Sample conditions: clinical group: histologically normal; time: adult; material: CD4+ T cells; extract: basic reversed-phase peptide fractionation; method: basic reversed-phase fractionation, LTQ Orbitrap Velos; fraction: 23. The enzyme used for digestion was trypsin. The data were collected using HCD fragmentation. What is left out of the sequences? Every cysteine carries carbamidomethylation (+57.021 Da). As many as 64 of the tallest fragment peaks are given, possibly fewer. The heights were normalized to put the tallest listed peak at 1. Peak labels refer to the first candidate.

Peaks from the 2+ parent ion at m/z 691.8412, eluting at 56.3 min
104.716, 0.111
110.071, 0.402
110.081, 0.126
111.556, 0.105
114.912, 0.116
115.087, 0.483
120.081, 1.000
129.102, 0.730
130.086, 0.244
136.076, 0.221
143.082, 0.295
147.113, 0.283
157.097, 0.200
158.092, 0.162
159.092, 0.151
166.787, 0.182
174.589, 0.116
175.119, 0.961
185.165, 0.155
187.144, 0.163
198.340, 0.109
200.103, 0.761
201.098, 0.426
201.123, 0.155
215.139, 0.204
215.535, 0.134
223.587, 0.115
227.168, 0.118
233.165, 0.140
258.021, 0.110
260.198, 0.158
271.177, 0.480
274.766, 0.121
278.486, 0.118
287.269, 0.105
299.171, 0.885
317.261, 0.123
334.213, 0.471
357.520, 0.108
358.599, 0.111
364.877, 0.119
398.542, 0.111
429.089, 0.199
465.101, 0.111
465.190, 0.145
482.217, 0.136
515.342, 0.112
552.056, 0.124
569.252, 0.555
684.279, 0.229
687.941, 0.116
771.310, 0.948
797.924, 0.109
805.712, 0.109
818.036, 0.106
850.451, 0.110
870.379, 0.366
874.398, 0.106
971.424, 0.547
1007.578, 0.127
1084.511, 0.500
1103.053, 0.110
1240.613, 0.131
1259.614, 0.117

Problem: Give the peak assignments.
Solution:
175.119,y1 +R
482.217,y3 +CF
569.252,y4 +S
684.279,y5 +D
771.310,y6 +S
870.379,y7 +V
971.424,y8 +T
1084.511,y9 +L
143.082,b1 +[Carbamyl]-V
200.103,b2 +G
299.171,b3 +V
158.092,y1-NH3
465.190,y3-NH3
115.087,a1
271.177,a3
129.102,internal-GV-CO
157.097,internal-GV
187.144,internal-LT-CO
201.123,internal-TV
215.139,internal-LT
120.081,imm(F)

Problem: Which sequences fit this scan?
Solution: [Carbamyl]-VGVLTVSDSCFR [99%]

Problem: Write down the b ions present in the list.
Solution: b1, b2 and b3.

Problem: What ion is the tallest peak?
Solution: m/z 120.081 is labelled imm(F), which refers to the immonium ion of phenylalanine.